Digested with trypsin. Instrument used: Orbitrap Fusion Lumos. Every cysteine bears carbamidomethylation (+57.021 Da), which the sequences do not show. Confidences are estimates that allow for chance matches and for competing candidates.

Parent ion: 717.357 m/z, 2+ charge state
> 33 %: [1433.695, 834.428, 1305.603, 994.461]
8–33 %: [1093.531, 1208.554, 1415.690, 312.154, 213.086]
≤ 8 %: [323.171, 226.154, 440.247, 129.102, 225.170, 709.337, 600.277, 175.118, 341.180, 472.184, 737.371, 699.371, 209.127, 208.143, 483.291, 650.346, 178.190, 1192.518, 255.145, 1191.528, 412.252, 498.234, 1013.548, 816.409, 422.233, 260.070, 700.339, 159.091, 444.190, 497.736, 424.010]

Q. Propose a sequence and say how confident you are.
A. KPDVCPSSTSSLR
Assignment confidence: near certain

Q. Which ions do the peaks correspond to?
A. {"175.118": "y1", "208.143": "b2-H2O", "209.127": "b2-NH3", "213.086": "int(PD)", "226.154": "b2", "312.154": "int(PDV)", "323.171": "b3-H2O", "341.180": "b3", "412.252": "a4", "422.233": "b4-H2O", "440.247": "b4", "444.190": "int(VCPS)", "472.184": "int(PDVC)", "497.736": "y9++", "600.277": "b5", "650.346": "y6", "737.371": "y7", "816.409": "y8-H2O", "834.428": "y8", "994.461": "y9", "1093.531": "y10", "1191.528": "y11-NH3", "1208.554": "y11", "1305.603": "y12", "1433.695": "precursor"}